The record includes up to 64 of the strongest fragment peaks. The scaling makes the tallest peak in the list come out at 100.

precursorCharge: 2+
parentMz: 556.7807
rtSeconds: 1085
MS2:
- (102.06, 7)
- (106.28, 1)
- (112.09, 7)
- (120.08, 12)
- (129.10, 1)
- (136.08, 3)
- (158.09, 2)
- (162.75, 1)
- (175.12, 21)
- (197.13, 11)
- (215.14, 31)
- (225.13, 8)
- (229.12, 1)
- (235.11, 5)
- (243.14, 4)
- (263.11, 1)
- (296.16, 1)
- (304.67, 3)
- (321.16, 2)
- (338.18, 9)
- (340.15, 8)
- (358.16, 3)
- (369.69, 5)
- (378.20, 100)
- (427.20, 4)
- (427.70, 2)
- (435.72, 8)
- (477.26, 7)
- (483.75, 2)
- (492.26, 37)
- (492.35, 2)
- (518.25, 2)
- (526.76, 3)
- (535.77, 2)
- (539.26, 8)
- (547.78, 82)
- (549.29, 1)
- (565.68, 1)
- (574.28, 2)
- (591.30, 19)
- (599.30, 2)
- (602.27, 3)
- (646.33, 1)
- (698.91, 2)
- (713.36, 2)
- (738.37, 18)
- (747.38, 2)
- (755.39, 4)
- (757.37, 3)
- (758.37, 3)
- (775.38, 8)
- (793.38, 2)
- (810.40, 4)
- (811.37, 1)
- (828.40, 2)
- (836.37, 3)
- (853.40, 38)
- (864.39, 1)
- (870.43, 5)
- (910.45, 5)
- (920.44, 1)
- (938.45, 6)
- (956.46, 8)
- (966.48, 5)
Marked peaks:
378.20	y5^2
547.78	prec-18^2
853.40	y6-17
492.26	y7^2
215.14	a2
175.12	y1
591.30	y4-17
738.37	y5-17
120.08	imm. F
338.18	y2
775.38	b6
340.15	b3-18
435.72	y6^2
225.13	b2-18
477.26	y3-17
102.06	a1
112.09	imm. R-17
938.45	b7
235.11	int DF-28
870.43	y6
369.69	y5-17^2
910.45	a7
966.48	y7-17
427.20	y6-17^2
243.14	b2
755.39	y5
358.16	b3
136.08	imm. Y
757.37	b6-18
304.67	y4^2
321.16	y2-17
747.38	a6
158.09	y1-17
483.75	y7-17^2
920.44	b7-18
296.16	y4-17^2
263.11	int DF
229.12	int LD
What it could be:
* ELDFNRYR 99%
Modifications: none | Theoretical neutral mass: 1111.5411 Da | Precursor mass error: +5.2 ppm | Cleavages seen: 6 of 7 | Neutral mass: 1111.547 Da | Order not fixed by the main ion series: N5-R6

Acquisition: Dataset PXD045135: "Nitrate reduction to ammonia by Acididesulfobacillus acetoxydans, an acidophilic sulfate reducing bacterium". organism=Acididesulfobacillus acetoxydans. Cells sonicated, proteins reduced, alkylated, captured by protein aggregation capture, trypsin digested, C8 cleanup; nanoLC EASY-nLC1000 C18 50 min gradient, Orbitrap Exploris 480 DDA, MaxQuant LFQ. Sample conditions: strain: DSM 29876; material: cells; medium: anoxic basal medium with glycerol and yeast extract; time: mid-exponential phase; treatment: sulfate as electron acceptor (20 mM sulfate). Cleavage enzyme: trypsin. Fragmentation was carried out by HCD, with Orbitrap Exploris 480 as the instrument.